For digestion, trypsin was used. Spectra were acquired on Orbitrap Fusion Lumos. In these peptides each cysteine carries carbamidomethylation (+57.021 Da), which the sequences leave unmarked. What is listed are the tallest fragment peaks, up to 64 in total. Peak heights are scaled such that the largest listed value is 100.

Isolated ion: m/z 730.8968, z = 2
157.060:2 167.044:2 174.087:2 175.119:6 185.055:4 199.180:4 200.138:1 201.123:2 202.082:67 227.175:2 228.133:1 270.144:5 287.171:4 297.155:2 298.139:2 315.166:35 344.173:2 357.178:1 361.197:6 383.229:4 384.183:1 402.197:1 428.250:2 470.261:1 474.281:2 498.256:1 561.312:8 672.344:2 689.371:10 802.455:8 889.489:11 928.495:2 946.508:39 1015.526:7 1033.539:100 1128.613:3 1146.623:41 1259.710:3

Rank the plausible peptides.
1. SNLLSGSLQSLWR: 99%

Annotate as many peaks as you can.
1033.539 is y9 | 202.082 is b2 | 1146.623 is y10 | 946.508 is y8 | 315.166 is b3 | 889.489 is y7 | 689.371 is y5 | 802.455 is y6 | 561.312 is y4 | 1015.526 is y9-H2O | 361.197 is y2 | 175.119 is y1 | 287.171 is a3 | 185.055 is b2-NH3 | 199.180 is int LL-CO | 1259.710 is y11 | 1128.613 is y10-H2O | 344.173 is y2-NH3 | 174.087 is a2 | 928.495 is y8-H2O | 227.175 is int LL | 201.123 is int LS | 298.139 is b3-NH3 | 297.155 is b3-H2O | 474.281 is y3 | 428.250 is b4 | 672.344 is y5-NH3 | 228.133 is int NL | 200.138 is int NL-CO | 498.256 is b5-NH3

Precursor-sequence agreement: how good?
Since the calculated m/z is 730.8964, the error works out to +0.5 ppm.